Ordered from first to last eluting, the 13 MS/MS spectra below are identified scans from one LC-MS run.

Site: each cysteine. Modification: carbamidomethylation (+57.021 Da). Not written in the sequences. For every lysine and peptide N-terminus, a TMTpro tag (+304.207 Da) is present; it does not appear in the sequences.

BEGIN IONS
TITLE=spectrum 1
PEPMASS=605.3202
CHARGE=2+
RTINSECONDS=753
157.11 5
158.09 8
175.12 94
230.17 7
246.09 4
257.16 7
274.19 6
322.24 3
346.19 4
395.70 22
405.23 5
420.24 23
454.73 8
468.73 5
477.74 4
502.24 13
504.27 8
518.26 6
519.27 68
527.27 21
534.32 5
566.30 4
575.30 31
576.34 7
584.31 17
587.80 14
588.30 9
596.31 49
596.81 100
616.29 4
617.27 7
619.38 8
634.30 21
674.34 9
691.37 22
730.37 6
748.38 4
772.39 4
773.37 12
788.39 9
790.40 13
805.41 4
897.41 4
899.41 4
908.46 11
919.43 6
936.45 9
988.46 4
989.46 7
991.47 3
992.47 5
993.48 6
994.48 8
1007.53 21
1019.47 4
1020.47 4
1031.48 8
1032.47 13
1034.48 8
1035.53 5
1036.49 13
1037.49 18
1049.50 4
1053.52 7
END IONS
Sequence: DRDNMVR (secure, 99%)
Elemental formula: C42[13C]7H85N15[15N]2O16S; Precursor error: +0.2 ppm; Neutral mass: 1208.626 Da; Stretches of unproven order: none
Fragment assignments: y_1 (175.12), y_2 (274.19), y_3 (405.23), y_4 (519.27), y_5 (634.30), y_6 (790.40), y_6++ (395.70), b_1 (420.24), b_2 (576.34), b_3 (691.37), b_4 (805.41), b_5 (936.45), b_5++ (468.73), b_6 (1035.53), b_6++ (518.26), y_1-H2O (157.11), y_1-NH3 (158.09), y_2-NH3 (257.16), y_4-NH3 (502.24), y_5-H2O (616.29), y_5-NH3 (617.27), y_6-H2O (772.39), y_6-NH3 (773.37), b_3-NH3 (674.34), b_4-NH3 (788.39), b_5-NH3 (919.43), a_5 (908.46), a_6 (1007.53), precursor-H2O++ (596.31), precursor-NH3++ (596.81), int(NM) (246.09)

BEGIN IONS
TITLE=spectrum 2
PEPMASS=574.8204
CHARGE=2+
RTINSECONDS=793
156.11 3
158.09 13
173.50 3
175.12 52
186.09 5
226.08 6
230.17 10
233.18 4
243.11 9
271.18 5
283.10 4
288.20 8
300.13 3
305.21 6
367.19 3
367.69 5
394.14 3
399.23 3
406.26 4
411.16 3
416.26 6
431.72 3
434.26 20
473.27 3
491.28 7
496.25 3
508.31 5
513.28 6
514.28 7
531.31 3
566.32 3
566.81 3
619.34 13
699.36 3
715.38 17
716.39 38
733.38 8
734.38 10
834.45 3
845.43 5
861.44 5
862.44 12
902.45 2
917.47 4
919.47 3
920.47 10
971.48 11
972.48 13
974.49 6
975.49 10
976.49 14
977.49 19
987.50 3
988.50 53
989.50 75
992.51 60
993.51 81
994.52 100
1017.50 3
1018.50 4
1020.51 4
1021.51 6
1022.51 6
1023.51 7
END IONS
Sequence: EGQNQLR (secure, 99%)
Elemental formula: C41[13C]7H82N14[15N]2O16; Precursor error: -0.7 ppm; Protein's organism: Rattus norvegicus; Neutral mass: 1147.626 Da; Stretches of unproven order: none
Fragment assignments: y_1 (175.12), y_2 (288.20), y_3 (416.26), y_6 (715.38), b_1 (434.26), b_2 (491.28), b_3 (619.34), b_4 (733.38), b_5 (861.44), y_1-NH3 (158.09), y_2-NH3 (271.18), y_3-NH3 (399.23), y_4-NH3 (513.28), b_2-H2O (473.27), a_1 (406.26), int(GQN) (300.13), cleaved tag (305.21)

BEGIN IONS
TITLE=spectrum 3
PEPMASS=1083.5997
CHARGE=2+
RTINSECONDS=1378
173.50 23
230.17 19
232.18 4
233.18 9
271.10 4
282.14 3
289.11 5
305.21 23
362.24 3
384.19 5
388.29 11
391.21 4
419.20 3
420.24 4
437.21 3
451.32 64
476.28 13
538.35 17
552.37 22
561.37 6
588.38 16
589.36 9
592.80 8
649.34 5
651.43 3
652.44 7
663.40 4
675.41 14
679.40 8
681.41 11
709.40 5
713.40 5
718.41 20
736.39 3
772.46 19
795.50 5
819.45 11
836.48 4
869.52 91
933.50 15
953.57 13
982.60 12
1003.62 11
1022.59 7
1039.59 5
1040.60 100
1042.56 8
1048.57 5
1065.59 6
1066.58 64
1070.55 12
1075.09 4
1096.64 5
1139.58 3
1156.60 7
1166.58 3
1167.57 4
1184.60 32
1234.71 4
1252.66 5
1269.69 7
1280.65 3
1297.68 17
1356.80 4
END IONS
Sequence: GNIETNHNLPPSHK (secure, 99%)
Elemental formula: C82[13C]14H154N24[15N]4O28; Precursor error: +0.5 ppm; Protein's organism: Rattus norvegicus; Neutral mass: 2165.185 Da; Stretches of unproven order: none
Fragment assignments: y_1 (451.32), y_2 (588.38), y_3 (675.41), y_4 (772.46), y_5 (869.52), y_6 (982.60), y_7 (1096.64), b_1 (362.24), b_2 (476.28), b_3 (589.36), b_4 (718.41), b_5 (819.45), b_6 (933.50), b_7 (1070.55), b_8 (1184.60), b_8++ (592.80), b_9 (1297.68), b_9++ (649.34), b_8-H2O (1166.58), b_8-NH3 (1167.57), b_9-NH3 (1280.65), a_3 (561.37), a_7 (1042.56), a_8 (1156.60), a_9 (1269.69), precursor-NH3++ (1075.09), int(PPS) (282.14), int(PPSH) (419.20), cleaved tag (305.21)

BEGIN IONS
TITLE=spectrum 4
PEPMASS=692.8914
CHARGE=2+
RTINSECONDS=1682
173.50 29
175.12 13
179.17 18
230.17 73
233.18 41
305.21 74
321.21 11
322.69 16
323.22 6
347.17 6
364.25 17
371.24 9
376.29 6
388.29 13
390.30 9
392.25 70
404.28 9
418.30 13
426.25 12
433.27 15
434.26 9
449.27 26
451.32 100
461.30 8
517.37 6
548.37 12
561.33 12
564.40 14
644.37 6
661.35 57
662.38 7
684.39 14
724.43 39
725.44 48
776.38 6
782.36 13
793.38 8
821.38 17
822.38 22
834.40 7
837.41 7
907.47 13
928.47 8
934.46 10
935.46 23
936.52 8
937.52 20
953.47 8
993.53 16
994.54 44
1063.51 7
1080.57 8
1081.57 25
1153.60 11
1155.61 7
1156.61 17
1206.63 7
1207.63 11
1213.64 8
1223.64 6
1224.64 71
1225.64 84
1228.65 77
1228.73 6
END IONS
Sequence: SGPDCLK (secure, 98%)
Elemental formula: C47[13C]14H103N11[15N]4O18S; Precursor error: +0.4 ppm; Protein's organism: Rattus norvegicus; Neutral mass: 1383.768 Da; Stretches of unproven order: P3-D4
Fragment assignments: y_1 (451.32), y_2 (564.40), y_3 (724.43), y_5 (936.52), y_6 (993.53), b_1 (392.25), b_2 (449.27), b_4 (661.35), b_5 (821.38), b_6 (934.46), a_1 (364.25), a_5 (793.38), cleaved tag (305.21)

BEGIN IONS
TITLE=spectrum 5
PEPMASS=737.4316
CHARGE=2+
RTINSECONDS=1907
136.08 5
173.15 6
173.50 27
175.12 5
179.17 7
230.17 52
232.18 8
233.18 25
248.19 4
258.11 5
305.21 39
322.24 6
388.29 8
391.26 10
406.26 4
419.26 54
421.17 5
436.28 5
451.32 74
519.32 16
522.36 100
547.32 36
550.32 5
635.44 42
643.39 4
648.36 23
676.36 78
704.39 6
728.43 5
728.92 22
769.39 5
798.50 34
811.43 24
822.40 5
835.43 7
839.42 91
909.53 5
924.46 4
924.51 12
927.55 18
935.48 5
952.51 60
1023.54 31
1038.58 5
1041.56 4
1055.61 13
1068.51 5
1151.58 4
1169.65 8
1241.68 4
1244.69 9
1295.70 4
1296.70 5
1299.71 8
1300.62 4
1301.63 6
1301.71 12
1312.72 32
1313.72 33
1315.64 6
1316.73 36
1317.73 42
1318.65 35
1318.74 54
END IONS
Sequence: NQEYIAK (secure, 99%)
Elemental formula: C54[13C]14H110N12[15N]4O19; Precursor error: +0.2 ppm; Neutral mass: 1472.849 Da; Stretches of unproven order: none
Fragment assignments: y_1 (451.32), y_2 (522.36), y_3 (635.44), y_4 (798.50), y_5 (927.55), y_6 (1055.61), b_1 (419.26), b_2 (547.32), b_3 (676.36), b_4 (839.42), b_5 (952.51), b_6 (1023.54), y_5-H2O (909.53), y_6-NH3 (1038.58), b_4-NH3 (822.40), b_5-NH3 (935.48), a_1 (391.26), a_2 (519.32), a_3 (648.36), a_4 (811.43), a_5 (924.51), precursor-H2O++ (728.43), precursor-NH3++ (728.92), int(QE) (258.11), int(QEY) (421.17), immonium Y (136.08), cleaved tag (305.21)

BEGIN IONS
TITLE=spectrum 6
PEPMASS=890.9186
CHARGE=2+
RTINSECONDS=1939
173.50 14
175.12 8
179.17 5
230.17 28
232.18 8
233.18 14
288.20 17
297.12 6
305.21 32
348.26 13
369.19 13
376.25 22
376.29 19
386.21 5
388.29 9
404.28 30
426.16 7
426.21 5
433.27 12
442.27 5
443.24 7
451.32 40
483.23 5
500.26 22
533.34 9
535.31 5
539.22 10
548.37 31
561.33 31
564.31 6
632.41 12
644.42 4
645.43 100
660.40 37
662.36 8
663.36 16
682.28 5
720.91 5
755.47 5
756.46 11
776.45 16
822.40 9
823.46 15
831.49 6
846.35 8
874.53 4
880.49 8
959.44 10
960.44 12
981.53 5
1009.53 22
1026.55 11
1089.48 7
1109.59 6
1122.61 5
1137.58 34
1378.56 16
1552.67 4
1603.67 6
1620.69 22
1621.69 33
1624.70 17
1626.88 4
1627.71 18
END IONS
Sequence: VCEELGCEGGPGGR (secure, 99%)
Elemental formula: C65[13C]7H118N20[15N]2O26S2; Precursor error: +1.2 ppm; Protein's organism: Rattus norvegicus; Neutral mass: 1779.823 Da; Stretches of unproven order: G6-E8, P11-G13
Fragment assignments: y_1 (175.12), y_4 (386.21), y_5 (443.24), y_6 (500.26), y_9 (846.35), y_10 (959.44), b_1 (404.28), b_2 (564.31), b_4 (822.40), y_4-NH3 (369.19), y_5-NH3 (426.21), y_6-NH3 (483.23), a_1 (376.29), cleaved tag (305.21), y_10 isotope (960.44)

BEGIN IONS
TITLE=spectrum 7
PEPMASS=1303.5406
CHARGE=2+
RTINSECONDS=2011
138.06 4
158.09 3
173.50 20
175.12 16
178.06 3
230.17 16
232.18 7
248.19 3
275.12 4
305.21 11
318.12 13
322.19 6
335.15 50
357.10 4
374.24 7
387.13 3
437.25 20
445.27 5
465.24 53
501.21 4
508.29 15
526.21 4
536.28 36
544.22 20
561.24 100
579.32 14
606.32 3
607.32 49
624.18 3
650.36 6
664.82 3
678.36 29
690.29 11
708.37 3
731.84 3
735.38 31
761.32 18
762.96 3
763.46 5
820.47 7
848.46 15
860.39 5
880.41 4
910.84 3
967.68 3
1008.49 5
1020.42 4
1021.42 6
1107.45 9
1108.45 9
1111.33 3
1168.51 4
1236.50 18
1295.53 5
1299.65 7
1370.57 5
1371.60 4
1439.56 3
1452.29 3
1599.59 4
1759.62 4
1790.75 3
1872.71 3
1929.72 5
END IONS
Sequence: CAAAGICCSDESCVAEPECR (secure, 99%)
Elemental formula: C94[13C]7H165N29[15N]2O39S5; Precursor error: +0.2 ppm; Protein's organism: Rattus norvegicus; Neutral mass: 2605.067 Da; Stretches of unproven order: S9-D10, P17-E18
Fragment assignments: y_1 (175.12), y_2 (335.15), y_4 (561.24), y_5 (690.29), y_6 (761.32), y_7 (860.39), y_8 (1020.42), y_9 (1107.45), y_10 (1236.50), b_1 (465.24), b_2 (536.28), b_3 (607.32), b_4 (678.36), b_5 (735.38), b_6 (848.46), b_7 (1008.49), b_8 (1168.51), b_10 (1370.57), y_1-NH3 (158.09), y_2-NH3 (318.12), y_4-NH3 (544.22), a_1 (437.25), a_2 (508.29), a_3 (579.32), a_4 (650.36), a_6 (820.47), int(PEC) (387.13), cleaved tag (305.21), y_9 isotope (1108.45)

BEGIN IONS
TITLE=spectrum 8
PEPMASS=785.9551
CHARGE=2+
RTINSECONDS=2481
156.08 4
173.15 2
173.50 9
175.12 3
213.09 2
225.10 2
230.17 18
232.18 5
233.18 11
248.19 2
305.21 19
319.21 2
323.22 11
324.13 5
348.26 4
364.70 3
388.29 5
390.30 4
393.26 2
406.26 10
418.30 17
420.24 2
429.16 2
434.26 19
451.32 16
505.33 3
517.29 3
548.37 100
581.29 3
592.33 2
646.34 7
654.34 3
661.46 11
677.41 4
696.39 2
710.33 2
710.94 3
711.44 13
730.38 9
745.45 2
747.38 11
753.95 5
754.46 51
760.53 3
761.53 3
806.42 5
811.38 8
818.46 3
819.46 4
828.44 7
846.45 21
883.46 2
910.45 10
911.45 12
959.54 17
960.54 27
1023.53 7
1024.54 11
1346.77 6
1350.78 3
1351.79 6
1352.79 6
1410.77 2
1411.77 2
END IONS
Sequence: EM[Oxidation]ETVIPK (secure, 99%)
Elemental formula: C57[13C]14H121N11[15N]4O21S; Precursor error: +1.5 ppm; Protein's organism: Rattus norvegicus; Neutral mass: 1569.896 Da; Stretches of unproven order: none
Fragment assignments: y_1 (451.32), y_2 (548.37), y_3 (661.46), y_4 (760.53), b_1 (434.26), b_2 (581.29), b_3 (710.33), b_4 (811.38), b_5 (910.45), b_6 (1023.53), b_2-CH4SO (517.29), b_3-CH4SO (646.34), b_4-CH4SO (747.38), b_5-CH4SO (846.45), b_6-CH4SO (959.54), a_1 (406.26), precursor-CH4SO++ (753.95), cleaved tag (305.21), b_5 isotope (911.45)

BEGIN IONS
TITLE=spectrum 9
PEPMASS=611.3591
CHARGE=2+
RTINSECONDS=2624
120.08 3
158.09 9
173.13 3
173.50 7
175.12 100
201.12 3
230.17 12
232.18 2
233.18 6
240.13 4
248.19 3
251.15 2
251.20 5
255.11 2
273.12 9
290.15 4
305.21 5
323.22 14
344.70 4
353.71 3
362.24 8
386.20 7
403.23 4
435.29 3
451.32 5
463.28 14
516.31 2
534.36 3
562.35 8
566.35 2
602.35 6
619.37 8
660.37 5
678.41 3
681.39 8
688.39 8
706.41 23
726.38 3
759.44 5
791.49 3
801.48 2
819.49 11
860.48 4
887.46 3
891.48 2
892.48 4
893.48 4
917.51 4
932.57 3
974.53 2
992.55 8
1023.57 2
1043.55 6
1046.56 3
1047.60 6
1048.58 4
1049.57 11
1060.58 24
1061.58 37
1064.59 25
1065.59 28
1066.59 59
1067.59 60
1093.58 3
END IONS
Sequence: GTVGSILDR (secure, 99%)
Elemental formula: C46[13C]7H93N13[15N]2O17; Precursor error: -1.1 ppm; Protein's organism: Rattus norvegicus; Neutral mass: 1220.704 Da; Stretches of unproven order: none
Fragment assignments: y_1 (175.12), y_2 (290.15), y_3 (403.23), y_4 (516.31), y_6 (660.37), y_7 (759.44), y_8 (860.48), b_1 (362.24), b_2 (463.28), b_3 (562.35), b_4 (619.37), b_5 (706.41), b_6 (819.49), b_7 (932.57), b_8 (1047.60), y_1-NH3 (158.09), y_2-NH3 (273.12), y_3-NH3 (386.20), b_5-H2O (688.39), b_6-H2O (801.48), a_2 (435.29), a_3 (534.36), a_5 (678.41), a_6 (791.49), precursor-H2O++ (602.35), cleaved tag (305.21)

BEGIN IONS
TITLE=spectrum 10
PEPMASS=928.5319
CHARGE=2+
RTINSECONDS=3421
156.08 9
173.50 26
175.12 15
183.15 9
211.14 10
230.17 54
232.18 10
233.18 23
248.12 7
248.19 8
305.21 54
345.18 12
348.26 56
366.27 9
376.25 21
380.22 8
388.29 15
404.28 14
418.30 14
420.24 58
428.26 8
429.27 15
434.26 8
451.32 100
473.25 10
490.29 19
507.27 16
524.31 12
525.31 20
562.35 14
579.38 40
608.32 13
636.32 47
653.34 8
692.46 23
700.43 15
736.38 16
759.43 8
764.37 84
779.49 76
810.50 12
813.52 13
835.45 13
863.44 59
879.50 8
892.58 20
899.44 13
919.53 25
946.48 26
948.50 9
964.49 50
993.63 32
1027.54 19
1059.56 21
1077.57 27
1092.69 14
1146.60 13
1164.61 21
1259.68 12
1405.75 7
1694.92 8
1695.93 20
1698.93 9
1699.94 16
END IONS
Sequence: DSEQVTISLQK (secure, 99%)
Elemental formula: C68[13C]14H140N16[15N]4O27; Precursor error: -3.0 ppm; Neutral mass: 1855.049 Da; Stretches of unproven order: none
Fragment assignments: y_1 (451.32), y_2 (579.38), y_3 (692.46), y_4 (779.49), y_5 (892.58), y_6 (993.63), y_7 (1092.69), b_1 (420.24), b_2 (507.27), b_3 (636.32), b_4 (764.37), b_5 (863.44), b_6 (964.49), b_7 (1077.57), b_8 (1164.61), b_10 (1405.75), y_2-NH3 (562.35), b_6-H2O (946.48), b_7-H2O (1059.56), b_8-H2O (1146.60), b_9-H2O (1259.68), a_3 (608.32), a_4 (736.38), a_5 (835.45), precursor-H2O++ (919.53), cleaved tag (305.21)

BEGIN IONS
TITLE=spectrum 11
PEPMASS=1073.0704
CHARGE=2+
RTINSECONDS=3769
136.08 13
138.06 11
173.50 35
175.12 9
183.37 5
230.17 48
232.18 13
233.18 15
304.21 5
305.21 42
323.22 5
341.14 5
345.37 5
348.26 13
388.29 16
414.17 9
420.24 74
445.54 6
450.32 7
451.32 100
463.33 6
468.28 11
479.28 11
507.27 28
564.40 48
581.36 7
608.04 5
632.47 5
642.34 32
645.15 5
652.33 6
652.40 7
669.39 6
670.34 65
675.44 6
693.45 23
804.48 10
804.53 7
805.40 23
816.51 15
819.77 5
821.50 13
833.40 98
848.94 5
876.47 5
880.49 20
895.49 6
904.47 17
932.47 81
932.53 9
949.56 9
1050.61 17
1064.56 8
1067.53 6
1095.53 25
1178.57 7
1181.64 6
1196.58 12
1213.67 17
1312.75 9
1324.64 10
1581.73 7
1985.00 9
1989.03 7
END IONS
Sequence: DSYYVYTQQELK (secure, 99%)
Elemental formula: C86[13C]14H151N17[15N]4O30; Precursor error: -1.1 ppm; Protein's organism: Rattus norvegicus; Neutral mass: 2144.126 Da; Stretches of unproven order: none
Fragment assignments: y_1 (451.32), y_2 (564.40), y_3 (693.45), y_4 (821.50), y_5 (949.56), y_6 (1050.61), y_7 (1213.67), y_8 (1312.75), b_1 (420.24), b_2 (507.27), b_3 (670.34), b_4 (833.40), b_5 (932.47), b_6 (1095.53), b_7 (1196.58), b_8 (1324.64), b_10 (1581.73), y_3-H2O (675.44), y_4-NH3 (804.48), y_5-NH3 (932.53), b_3-H2O (652.33), b_7-H2O (1178.57), a_2 (479.28), a_3 (642.34), a_4 (805.40), a_5 (904.47), a_6 (1067.53), precursor-NH3++ (1064.56), int(SYY) (414.17), immonium Y (136.08), cleaved tag (305.21)

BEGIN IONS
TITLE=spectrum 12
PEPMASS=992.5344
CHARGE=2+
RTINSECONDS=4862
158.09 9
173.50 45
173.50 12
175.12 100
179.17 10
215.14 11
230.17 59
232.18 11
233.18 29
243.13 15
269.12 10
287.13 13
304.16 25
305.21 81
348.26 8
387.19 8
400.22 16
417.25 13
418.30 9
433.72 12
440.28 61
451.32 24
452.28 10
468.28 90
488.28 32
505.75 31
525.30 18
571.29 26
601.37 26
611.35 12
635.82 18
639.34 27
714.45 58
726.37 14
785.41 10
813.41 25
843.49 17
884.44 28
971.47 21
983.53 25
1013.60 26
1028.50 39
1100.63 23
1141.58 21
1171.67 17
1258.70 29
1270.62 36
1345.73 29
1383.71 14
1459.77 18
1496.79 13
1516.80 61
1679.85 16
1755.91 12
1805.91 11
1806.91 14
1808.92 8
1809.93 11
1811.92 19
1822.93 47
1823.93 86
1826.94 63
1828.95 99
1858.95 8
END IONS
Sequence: YGNSSASGIEILAIER (secure, 99%)
Elemental formula: C80[13C]7H143N21[15N]2O29; Precursor error: -2.8 ppm; Neutral mass: 1983.054 Da; Stretches of unproven order: none
Fragment assignments: y_1 (175.12), y_2 (304.16), y_3 (417.25), y_4 (488.28), y_5 (601.37), y_6 (714.45), y_7 (843.49), y_9 (1013.60), y_10 (1100.63), y_11 (1171.67), y_12 (1258.70), y_13 (1345.73), y_14 (1459.77), y_15 (1516.80), b_1 (468.28), b_2 (525.30), b_3 (639.34), b_4 (726.37), b_5 (813.41), b_6 (884.44), b_7 (971.47), b_8 (1028.50), b_9 (1141.58), b_10 (1270.62), b_11 (1383.71), b_12 (1496.79), y_1-NH3 (158.09), y_2-NH3 (287.13), y_3-NH3 (400.22), a_1 (440.28), a_3 (611.35), a_5 (785.41), precursor-H2O++ (983.53), int(IE-CO) (215.14), int(IE) (243.13), int(SGIE) (387.19), cleaved tag (305.21)

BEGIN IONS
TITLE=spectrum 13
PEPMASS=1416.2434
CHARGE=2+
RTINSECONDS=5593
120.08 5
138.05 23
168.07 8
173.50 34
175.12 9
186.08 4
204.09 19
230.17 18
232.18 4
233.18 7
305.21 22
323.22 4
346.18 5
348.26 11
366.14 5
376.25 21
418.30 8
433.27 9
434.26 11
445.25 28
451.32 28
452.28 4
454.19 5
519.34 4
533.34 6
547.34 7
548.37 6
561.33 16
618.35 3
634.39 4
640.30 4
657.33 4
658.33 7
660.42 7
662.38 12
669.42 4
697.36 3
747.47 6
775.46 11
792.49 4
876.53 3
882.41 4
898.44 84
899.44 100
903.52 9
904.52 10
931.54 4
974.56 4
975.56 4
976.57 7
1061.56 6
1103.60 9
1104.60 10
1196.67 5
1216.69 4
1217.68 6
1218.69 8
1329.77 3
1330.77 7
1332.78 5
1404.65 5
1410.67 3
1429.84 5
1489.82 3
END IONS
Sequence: AGQTLQAELLVVYGADPGSPDVNGR (secure, 99%)
Elemental formula: C117[13C]7H200N32[15N]2O41; Precursor error: -2.2 ppm; Protein's organism: Rattus norvegicus; Neutral mass: 2830.472 Da; Stretches of unproven order: V11-D16, P17-S19, P20-D21, N23-G24
Fragment assignments: y_1 (175.12), y_3 (346.18), y_4 (445.25), y_6 (657.33), y_9 (898.44), b_1 (376.25), b_2 (433.27), b_3 (561.33), b_4 (662.38), b_5 (775.46), b_6 (903.52), b_7 (974.56), b_8 (1103.60), b_9 (1216.69), b_10 (1329.77), y_6-NH3 (640.30), a_1 (348.26), a_3 (533.34), a_4 (634.39), a_5 (747.47), int(PGSPD) (454.19), cleaved tag (305.21), b_6 isotope (904.52), b_7 isotope (975.56), b_8 isotope (1104.60), b_9 isotope (1217.68), b_9 2nd isotope (1218.69)

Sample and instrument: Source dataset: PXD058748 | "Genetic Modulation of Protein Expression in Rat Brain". Organism(s): Rattus norvegicus. Sample conditions: material: whole brain. Proteins were digested with trypsin. For these measurements the instrument was Orbitrap Fusion and fragmentation was done by HCD.